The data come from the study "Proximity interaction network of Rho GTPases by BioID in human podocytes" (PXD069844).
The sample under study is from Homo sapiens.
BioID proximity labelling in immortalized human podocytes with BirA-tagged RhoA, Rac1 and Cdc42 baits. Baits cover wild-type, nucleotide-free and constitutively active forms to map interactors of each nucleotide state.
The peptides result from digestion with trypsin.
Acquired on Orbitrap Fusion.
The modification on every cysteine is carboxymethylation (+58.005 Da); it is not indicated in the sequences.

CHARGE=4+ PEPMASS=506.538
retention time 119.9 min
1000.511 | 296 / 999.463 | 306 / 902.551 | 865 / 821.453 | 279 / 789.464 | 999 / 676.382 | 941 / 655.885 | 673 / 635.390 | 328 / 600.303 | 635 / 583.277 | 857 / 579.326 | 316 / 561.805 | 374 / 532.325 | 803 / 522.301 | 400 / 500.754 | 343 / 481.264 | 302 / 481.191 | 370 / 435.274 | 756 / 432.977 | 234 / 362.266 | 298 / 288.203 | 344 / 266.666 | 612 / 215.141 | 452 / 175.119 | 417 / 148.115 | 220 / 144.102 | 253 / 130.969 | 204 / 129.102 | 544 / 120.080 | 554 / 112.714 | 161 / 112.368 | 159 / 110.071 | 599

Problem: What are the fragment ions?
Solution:
| m/z | ion |
|---|---|
| 110.071 | H immonium |
| 120.080 | F immonium |
| 175.119 | y1 |
| 215.141 | int LT |
| 266.666 | y4(2+) |
| 288.203 | y2 |
| 435.274 | y3 |
| 532.325 | y4 |
| 579.326 | b16(3+) |
| 583.277 | b5-NH3 |
| 600.303 | b5 |
| 655.885 | y12(2+) |
| 676.382 | y6 |
| 789.464 | y7 |
| 902.551 | y8 |

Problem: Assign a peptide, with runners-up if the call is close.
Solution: KDLENLGLTHLIGSPFLR - 99%

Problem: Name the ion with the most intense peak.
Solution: Peak at m/z 789.464, assigned y7: the last 7 residues (IGSPFLR), charge 1+.

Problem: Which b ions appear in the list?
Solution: b5 and b16.

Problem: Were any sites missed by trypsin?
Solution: Cleavage was missed after K1, for a total of 1.